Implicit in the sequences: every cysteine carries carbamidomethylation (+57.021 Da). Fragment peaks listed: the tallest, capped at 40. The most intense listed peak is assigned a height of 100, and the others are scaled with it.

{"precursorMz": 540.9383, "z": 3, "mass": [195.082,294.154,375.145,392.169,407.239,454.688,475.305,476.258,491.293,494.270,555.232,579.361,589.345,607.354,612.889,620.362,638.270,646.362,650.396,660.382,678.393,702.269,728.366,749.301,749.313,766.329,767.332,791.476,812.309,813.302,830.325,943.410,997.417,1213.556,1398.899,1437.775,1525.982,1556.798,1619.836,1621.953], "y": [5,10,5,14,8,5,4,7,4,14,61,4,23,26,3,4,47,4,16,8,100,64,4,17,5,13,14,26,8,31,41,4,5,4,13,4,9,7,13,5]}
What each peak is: 392.169 is y3, 555.232 is y4, 702.269 is y5, 830.325 is y6, 943.410 is y7, 294.154 is b3, 407.239 is b4, 494.270 is b5, 607.354 is b6, 678.393 is b7, 791.476 is b8, 375.145 is y3-NH3, 638.270 is y5-CH4SO, 766.329 is y6-CH4SO, 813.302 is y6-NH3, 997.417 is y8-NH3, 476.258 is b5-H2O, 589.345 is b6-H2O, 660.382 is b7-H2O, 579.361 is a6, 650.396 is a7
Top candidate: GHVLSLALQM(+15.99)YGCR, 99%
Formula: C69H113N21O20S2
Monoisotopic mass: 1619.7912 Da
Precursor mass error: +1.1 ppm
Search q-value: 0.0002
Taxon: Mus musculus
Precursor neutral mass: 1619.793 Da
Order not shown by the fragments: G1-V3, G12-R14

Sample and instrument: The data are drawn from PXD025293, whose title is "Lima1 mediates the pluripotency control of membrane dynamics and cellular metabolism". Species of origin: Mus musculus. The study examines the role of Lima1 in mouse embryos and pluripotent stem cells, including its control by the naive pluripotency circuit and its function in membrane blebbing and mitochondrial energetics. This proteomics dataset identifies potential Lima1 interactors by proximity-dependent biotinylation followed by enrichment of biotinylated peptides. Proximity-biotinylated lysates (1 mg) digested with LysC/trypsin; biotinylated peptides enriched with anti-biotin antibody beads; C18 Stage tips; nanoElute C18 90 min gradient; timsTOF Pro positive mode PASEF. enzyme=trypsin. Measured on timsTOF Pro. Fragments with a clear isotope pattern were recalculated as singly charged ions.